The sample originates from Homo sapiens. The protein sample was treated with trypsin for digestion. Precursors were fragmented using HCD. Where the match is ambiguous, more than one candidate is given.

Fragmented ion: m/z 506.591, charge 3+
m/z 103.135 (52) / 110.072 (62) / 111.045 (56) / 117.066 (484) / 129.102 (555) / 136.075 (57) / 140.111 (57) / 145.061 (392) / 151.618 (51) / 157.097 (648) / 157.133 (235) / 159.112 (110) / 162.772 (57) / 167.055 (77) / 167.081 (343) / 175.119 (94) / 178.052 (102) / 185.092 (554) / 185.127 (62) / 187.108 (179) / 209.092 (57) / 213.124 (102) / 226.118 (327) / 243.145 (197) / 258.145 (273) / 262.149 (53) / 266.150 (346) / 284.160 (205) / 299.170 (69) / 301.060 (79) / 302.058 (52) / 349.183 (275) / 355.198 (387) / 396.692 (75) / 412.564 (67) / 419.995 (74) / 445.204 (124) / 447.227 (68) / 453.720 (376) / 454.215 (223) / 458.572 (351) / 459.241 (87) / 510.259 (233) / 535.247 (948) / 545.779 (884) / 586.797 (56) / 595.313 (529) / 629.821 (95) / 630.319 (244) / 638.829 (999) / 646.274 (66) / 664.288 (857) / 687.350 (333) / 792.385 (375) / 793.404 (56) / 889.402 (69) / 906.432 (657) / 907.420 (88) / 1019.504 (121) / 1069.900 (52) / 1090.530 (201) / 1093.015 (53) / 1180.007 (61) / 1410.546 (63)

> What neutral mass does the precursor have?
1516.751 Da, which is the difference m/z − 1.00728 multiplied by 3.

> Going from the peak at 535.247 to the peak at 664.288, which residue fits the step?
A residue mass of 129.043, that of glutamate (E), matches the observed gap of 129.041.

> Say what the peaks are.
175.12: y1 +R | 262.15: y2 +S | 349.18: y3 +S | 535.25: y5 +GE | 664.29: y6 +E | 792.39: y7 +K | 396.69: y7²⁺ | 906.43: y8 +N | 453.72: y8²⁺ | 1019.50: y9 +I | 510.26: y9²⁺ | 545.78: y10²⁺ +A | 595.31: y11²⁺ +V | 638.83: y12²⁺ +S | 687.35: y13²⁺ +P | 458.57: y13³⁺ | 145.06: b2 +GS | 646.27: y6-H2O | 889.40: y8-NH3 | 445.20: y8-NH3²⁺ | 586.80: y11-NH3²⁺ | 629.82: y12-H2O²⁺ | 630.32: y12-NH3²⁺ | 117.07: a2 | 157.10: internal SP-CO | 157.13: internal AI-CO | 159.11: internal SV-CO | 167.08: internal SP-H2O | 185.09: internal SP | 185.13: internal AI | 187.11: internal SV | 243.15: internal NK | 258.15: internal KE | 266.15: internal PSV-H2O | 284.16: internal PSV | 299.17: internal AIN | 355.20: internal PSVA

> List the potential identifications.
GSPSVAINKEGESSR
Conf.: 0.99